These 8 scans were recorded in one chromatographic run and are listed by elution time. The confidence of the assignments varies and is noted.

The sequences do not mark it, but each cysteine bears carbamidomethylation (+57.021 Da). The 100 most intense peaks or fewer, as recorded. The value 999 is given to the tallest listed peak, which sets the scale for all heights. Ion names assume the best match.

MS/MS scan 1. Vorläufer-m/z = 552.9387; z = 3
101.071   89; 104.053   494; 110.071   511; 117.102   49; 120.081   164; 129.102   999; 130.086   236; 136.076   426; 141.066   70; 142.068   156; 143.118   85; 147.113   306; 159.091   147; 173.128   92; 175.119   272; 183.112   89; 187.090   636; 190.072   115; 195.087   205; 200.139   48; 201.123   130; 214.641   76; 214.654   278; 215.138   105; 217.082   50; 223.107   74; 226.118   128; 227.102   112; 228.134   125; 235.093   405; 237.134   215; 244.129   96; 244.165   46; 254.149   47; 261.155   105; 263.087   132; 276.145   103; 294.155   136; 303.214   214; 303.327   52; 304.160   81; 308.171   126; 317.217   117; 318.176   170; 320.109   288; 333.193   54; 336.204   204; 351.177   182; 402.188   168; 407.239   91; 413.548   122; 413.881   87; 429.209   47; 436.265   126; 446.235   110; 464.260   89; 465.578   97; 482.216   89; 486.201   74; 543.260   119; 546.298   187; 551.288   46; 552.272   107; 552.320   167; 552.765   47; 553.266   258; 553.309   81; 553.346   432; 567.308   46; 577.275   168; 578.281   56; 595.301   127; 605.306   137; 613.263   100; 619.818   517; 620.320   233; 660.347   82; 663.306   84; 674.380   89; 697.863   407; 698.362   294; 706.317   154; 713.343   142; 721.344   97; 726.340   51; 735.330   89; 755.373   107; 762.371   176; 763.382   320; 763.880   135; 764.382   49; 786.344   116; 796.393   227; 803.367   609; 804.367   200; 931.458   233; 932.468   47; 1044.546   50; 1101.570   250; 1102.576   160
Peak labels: -
Match: no reliable match

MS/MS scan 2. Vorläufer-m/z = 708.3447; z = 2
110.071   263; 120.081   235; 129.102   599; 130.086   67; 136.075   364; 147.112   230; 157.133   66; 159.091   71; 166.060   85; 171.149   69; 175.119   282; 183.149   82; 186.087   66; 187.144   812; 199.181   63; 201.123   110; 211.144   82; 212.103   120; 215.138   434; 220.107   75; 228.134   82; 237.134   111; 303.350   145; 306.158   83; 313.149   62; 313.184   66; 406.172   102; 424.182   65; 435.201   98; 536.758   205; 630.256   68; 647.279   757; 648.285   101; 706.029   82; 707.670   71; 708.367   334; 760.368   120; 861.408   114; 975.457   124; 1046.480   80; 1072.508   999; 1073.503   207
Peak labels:
  175.119 y(1) +R
  306.158 y(2) +M
  435.201 y(3) +E
  647.279 y(5) +PD
  760.368 y(6) +L
  861.408 y(7) +T
  975.457 y(8) +N
  1072.508 y(9) +P
  536.758 y(9)++
  215.138 b(2) +TI
  630.256 y(5)-NH3
  187.144 a(2)
  183.149 internal-LP-CO
  211.144 internal-LP
  212.103 internal-PN
  313.149 internal-PNT
  648.285 y(5) iso1
  1073.503 y(9) iso1
Match: TIEPNTLPDEMR [99%]
Mods: none | Bond coverage: 9 of 11 | Cleavage: one end was not made by the enzyme

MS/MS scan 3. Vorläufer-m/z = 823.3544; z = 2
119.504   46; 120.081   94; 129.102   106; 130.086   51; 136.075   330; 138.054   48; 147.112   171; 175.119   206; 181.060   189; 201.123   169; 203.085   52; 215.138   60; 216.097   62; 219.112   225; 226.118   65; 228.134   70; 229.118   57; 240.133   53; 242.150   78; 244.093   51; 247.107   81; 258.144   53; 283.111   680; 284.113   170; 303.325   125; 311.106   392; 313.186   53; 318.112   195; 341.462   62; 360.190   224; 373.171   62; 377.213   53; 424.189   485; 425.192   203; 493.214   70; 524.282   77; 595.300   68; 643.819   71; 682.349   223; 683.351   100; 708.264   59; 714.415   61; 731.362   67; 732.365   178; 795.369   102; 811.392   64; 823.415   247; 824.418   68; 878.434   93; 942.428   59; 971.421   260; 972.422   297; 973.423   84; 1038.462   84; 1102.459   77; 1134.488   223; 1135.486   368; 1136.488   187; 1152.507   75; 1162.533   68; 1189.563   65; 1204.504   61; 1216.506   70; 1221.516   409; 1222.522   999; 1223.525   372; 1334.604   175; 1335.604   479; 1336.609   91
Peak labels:
  175.119 y(1) +R
  377.213 y(3) +TT
  524.282 y(4) +F
  682.349 y(6) +SA
  811.392 y(7) +E
  971.421 y(8) +C
  1134.488 y(9) +Y
  1221.516 y(10) +S
  1334.604 y(11) +L
  311.106 b(2) +M[Oxidation]Y
  424.189 b(3) +L
  360.190 y(3)-NH3
  1204.504 y(10)-NH3
  247.107 b(2)-CH4SO
  493.214 b(4)-H2O
  283.111 a(2)
  201.123 internal-LS
  219.112 internal-AF
  120.081 immonium F
  136.075 immonium Y
  284.113 a(2) iso1
  425.192 b(3) iso1
  683.351 y(6) iso1
  972.422 y(8) iso1
  973.423 y(8) iso2
  1135.486 y(9) iso1
  1136.488 y(9) iso2
  1222.522 y(10) iso1
  1223.525 y(10) iso2
  1335.604 y(11) iso1
  1336.609 y(11) iso2
Match: M[Oxidation]YLSYCESAFTTR via the M+1 peak [99%]
Mods: oxidation on M1 | Bond coverage: 9 of 12

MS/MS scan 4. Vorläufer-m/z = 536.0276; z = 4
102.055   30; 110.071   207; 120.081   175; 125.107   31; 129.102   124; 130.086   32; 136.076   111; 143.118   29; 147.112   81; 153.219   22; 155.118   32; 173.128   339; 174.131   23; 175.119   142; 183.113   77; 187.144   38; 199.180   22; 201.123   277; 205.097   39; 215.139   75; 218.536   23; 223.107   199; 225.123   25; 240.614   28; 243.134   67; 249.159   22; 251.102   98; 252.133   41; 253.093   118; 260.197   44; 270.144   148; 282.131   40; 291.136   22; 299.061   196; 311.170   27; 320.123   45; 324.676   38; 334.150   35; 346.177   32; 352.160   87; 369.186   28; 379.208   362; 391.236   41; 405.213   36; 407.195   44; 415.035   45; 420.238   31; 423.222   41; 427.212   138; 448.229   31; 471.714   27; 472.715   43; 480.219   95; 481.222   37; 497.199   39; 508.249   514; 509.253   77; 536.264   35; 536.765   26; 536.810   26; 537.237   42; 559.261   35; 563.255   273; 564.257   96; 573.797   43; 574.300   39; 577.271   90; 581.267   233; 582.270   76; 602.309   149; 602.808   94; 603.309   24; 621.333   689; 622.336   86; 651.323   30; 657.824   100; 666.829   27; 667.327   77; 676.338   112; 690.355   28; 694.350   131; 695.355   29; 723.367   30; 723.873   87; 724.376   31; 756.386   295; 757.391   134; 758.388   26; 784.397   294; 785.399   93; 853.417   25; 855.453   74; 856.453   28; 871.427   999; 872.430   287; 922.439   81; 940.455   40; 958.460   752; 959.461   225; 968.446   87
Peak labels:
  147.112 y(1) +K
  260.197 y(2) +I
  391.236 y(3) +M
  756.386 y(6) +PMH
  855.453 y(7) +V
  573.797 y(10)++ +PGH
  602.309 y(11)++ +G
  666.829 y(12)++ +E
  723.367 y(13)++ +I
  253.093 b(2) +HD
  352.160 b(3) +V
  480.219 b(4) +Q
  240.614 b(4)++
  581.267 b(5) +T
  291.136 b(5)++
  694.350 b(6) +I
  940.455 b(17)++
  129.102 y(1)-H2O
  130.086 y(1)-NH3
  657.824 y(12)-H2O++
  334.150 b(3)-H2O
  563.255 b(5)-H2O
  282.131 b(5)-H2O++
  676.338 b(6)-H2O
  497.199 internal-PMHM
  102.055 immonium E
  110.071 immonium H
  481.222 b(4) iso1
  564.257 b(5)-H2O iso1
  574.300 y(10)++ iso1
  582.270 b(5) iso1
  602.808 y(11)++ iso1
  603.309 y(11)++ iso2
  667.327 y(12)++ iso1
  695.355 b(6) iso1
  723.873 y(13)++ iso1
  724.376 y(13)++ iso2
  757.391 y(6) iso1
  758.388 y(6) iso2
  856.453 y(7) iso1
Match: HDVQTIIEGPGHVPMHMIK via the M+2 peak [50%] / HDVQTLIEGPGHVPMHMIK via the M+2 peak [50%]

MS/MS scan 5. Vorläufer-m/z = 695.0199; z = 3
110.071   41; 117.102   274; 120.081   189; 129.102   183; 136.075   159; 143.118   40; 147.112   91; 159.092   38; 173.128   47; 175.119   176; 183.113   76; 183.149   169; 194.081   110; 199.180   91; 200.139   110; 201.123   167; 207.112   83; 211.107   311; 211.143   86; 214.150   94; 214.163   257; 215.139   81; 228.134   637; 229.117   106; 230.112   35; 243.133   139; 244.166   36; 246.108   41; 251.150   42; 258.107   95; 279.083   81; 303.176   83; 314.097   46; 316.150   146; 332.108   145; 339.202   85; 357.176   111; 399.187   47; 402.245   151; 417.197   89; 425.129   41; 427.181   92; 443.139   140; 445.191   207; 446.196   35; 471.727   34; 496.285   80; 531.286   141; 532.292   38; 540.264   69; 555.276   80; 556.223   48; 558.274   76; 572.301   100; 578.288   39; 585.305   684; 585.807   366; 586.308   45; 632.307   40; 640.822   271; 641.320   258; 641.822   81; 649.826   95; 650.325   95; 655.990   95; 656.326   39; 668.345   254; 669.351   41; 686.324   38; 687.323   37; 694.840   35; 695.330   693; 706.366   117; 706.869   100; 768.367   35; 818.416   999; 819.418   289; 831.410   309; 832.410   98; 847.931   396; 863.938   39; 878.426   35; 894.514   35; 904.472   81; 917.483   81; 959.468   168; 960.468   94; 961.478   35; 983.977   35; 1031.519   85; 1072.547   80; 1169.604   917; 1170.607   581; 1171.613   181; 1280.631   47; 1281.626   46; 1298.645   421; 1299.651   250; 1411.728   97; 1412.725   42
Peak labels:
  175.119 y(1) +R
  303.176 y(2) +Q
  402.245 y(3) +V
  531.286 y(4) +E
  668.345 y(5) +H
  831.410 y(6) +Y
  228.134 b(2) +VQ
  357.176 b(3) +E
  211.107 b(2)-NH3
  200.139 a(2)
  110.071 immonium H
  136.075 immonium Y
  532.292 y(4) iso1
  669.351 y(5) iso1
  832.410 y(6) iso1
Match: VQENDLVEPLNYHEVQR via the M+1 peak [85%] / none of these [15%]
Mods: none | Bond coverage: 8 of 16

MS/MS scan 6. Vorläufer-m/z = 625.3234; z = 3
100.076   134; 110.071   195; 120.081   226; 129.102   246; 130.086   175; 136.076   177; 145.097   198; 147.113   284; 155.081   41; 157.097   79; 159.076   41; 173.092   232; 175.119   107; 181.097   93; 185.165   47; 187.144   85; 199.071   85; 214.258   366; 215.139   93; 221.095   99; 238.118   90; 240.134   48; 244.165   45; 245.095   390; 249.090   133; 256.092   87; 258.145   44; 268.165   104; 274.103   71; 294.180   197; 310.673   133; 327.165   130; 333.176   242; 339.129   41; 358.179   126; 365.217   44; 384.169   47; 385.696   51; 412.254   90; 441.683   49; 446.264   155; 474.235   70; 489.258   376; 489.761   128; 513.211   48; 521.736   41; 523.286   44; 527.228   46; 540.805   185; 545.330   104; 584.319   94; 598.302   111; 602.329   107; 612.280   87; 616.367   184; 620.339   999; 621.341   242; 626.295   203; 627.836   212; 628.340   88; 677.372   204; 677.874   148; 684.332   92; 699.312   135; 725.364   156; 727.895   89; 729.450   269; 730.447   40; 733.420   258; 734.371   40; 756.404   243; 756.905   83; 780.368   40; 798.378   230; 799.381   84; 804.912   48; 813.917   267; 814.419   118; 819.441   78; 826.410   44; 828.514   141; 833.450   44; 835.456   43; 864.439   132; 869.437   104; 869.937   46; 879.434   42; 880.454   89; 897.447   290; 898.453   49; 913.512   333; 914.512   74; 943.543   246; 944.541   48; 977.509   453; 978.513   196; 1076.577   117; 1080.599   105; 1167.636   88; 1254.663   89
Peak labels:
  147.113 y(1) +K
  333.176 y(3) +GE
  446.264 y(4) +L
  545.330 y(5) +V
  616.367 y(6) +A
  729.450 y(7) +L
  828.514 y(8) +V
  943.543 y(9) +D
  1080.599 y(10) +H
  540.805 y(10)++
  1167.636 y(11) +S
  584.319 y(11)++
  1254.663 y(12) +S
  627.836 y(12)++
  129.102 y(1)-H2O
  130.086 y(1)-NH3
  258.145 y(2)-H2O
  256.092 internal-TDG-H2O
  274.103 internal-TDG
  110.071 immonium H
  628.340 y(12)++ iso1
  730.447 y(7) iso1
  944.541 y(9) iso1
Match: MTDGTISSHDVLAVLGEK via the M+1 peak [90%]
Mods: none | Bond coverage: 11 of 17

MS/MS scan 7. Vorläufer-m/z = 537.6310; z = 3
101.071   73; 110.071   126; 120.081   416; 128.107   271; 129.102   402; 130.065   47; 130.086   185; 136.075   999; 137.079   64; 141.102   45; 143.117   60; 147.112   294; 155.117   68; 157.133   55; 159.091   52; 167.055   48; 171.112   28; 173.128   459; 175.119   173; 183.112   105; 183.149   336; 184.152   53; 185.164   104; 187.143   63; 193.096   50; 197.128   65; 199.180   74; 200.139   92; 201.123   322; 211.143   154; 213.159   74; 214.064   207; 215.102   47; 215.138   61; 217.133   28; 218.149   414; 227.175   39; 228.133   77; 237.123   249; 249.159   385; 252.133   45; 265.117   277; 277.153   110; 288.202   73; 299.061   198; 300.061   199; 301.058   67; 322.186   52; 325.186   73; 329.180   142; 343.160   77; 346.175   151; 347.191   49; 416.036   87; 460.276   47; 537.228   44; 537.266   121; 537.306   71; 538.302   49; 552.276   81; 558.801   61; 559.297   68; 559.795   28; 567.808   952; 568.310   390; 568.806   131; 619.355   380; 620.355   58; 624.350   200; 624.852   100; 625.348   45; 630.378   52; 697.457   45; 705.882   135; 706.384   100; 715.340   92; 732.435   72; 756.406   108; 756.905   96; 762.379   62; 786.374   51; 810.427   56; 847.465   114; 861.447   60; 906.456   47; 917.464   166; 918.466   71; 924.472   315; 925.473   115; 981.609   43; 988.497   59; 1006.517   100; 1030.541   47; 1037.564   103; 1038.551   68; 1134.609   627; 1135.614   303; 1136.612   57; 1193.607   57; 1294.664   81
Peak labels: -
Match: no confident match

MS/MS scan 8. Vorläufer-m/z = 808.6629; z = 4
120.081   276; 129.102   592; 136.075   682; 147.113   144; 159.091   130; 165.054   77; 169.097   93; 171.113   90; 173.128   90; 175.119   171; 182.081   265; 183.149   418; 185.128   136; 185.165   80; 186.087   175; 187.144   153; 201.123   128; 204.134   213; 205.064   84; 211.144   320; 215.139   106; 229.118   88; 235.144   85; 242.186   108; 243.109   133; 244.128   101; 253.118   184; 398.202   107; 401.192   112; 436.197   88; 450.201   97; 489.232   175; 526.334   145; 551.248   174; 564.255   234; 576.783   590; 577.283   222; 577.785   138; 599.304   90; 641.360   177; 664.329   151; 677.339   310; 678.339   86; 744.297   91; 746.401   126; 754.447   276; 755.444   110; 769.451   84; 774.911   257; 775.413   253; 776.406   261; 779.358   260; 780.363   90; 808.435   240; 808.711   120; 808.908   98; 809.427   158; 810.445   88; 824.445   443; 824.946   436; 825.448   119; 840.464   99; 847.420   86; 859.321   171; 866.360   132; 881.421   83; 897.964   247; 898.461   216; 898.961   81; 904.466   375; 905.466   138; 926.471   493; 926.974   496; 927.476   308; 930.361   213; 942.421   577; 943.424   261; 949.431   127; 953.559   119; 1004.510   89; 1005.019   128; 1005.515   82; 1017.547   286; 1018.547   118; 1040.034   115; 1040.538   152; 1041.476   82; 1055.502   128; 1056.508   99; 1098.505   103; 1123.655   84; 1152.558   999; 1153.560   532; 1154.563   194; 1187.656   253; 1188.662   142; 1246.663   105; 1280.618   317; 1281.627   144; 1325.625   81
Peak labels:
  147.113 y(1) +K
  204.134 y(2) +G
  450.201 y(4) +MD
  551.248 y(5) +T
  664.329 y(6) +L
  779.358 y(7) +D
  942.421 y(8) +Y
  1055.502 y(9) +L
  1152.558 y(10) +P
  576.783 y(10)++
  1280.618 y(12) +GA
  242.186 b(2) +LK
  526.334 b(5) +NAV
  641.360 b(6) +D
  754.447 b(7) +I
  746.401 b(14)++
  774.911 b(15)++ +G
  824.445 b(16)++ +V
  897.964 b(17)++ +M[Oxidation]
  926.471 b(18)++ +G
  1004.510 b(20)++ +VG
  1040.034 b(21)++ +A
  129.102 y(1)-H2O
  169.097 internal-AP
  171.113 internal-AV
  183.149 internal-IP-CO
  185.128 internal-AL
  186.087 internal-NA
  187.144 internal-LT-CO
  201.123 internal-DI-CO
  205.064 internal-M[Oxidation]G
  211.144 internal-IP
  215.139 internal-LT
  229.118 internal-DI
  489.232 internal-PLYD
  120.081 immonium F
  136.075 immonium Y
  577.283 y(10)++ iso1
  577.785 y(10)++ iso2
  755.444 b(7) iso1
  775.413 b(15)++ iso1
  780.363 y(7) iso1
  824.946 b(16)++ iso1
  825.448 b(16)++ iso2
  898.461 b(17)++ iso1
  898.961 b(17)++ iso2
  926.974 b(18)++ iso1
  927.476 b(18)++ iso2
  943.424 y(8) iso1
  1005.019 b(20)++ iso1
  1005.515 b(20)++ iso2
  1040.538 b(21)++ iso1
  1056.508 y(9) iso1
  1153.560 y(10) iso1
  1154.563 y(10) iso2
  1281.627 y(12) iso1
Match: LKNAVDIPGFDHALGVM[Oxidation]GVGAPLYDLTMDGK via the M+1 peak [99%]
Mods: oxidation on M17 | Bond coverage: 20 of 30

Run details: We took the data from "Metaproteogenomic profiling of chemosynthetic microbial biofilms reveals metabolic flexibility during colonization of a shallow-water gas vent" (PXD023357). Metaproteogenomic study of filamentous chemosynthetic microbial biofilms at a shallow-water CO2/H2S gas vent, comparing a young biofilm (grown 4 days on glass slides) with an established filament community on rocks. One sample of each stage was analysed by label-free metaproteomics, with metagenomes used for protein identification. Digestion protease: trypsin.